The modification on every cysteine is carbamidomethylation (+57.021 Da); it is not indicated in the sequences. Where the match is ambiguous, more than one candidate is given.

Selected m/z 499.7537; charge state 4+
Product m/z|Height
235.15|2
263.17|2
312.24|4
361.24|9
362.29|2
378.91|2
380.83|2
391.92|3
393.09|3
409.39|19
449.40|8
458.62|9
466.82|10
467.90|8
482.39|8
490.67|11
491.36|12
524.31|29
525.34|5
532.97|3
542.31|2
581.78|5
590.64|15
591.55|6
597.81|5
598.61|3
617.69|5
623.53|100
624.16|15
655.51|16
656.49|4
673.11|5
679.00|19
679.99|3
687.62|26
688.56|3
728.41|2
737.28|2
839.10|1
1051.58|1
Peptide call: KPGLYKDFDDGHVYVSR
Confidence: 0.99
Molecular formula: C91H134N24O27
Theoretical neutral mass: 1994.9850 Da
Error: +0.3 ppm
Matched intensity: 63%
Cleavages seen: 8 of 16
Protein match: Alkaline shock response membrane anchor protein AmaP (NWMN_2088, A0A0H3K9V4)
Position in protein: 76-92
Species: Staphylococcus aureus
Measured neutral mass: 1994.986 Da
Order taken from the database: K1-K6, F8-D9, V15-R17
Peak annotations: 361.24: y3 +VSR, 623.53: y5 +VY, 312.24: y5^2, 380.83: y6^2 +H, 409.39: y7^2 +G, 597.81: y10^2 +FDD, 655.51: y11^2 +D, 532.97: b9^2, 590.64: b10^2 +D, 737.28: b13^2 +GHV, 542.31: b5-NH3, 458.62: b12^3 or y8-NH3^2, 524.31: y4 or y9^2, 687.62: b12^2 or b6, 362.29: y3 13C

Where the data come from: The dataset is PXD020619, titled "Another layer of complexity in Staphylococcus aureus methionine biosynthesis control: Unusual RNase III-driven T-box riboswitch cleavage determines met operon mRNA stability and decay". This one is from Staphylococcus aureus subsp. aureus str. Newman. The sample: strain: Newman; material: cells; medium: chemically defined medium without methionine; treatment: methionine addition after methionine deprivation; dose: 10 mM methionine. For digestion, trypsin was used. Fragment tolerance: 0.5 m/z.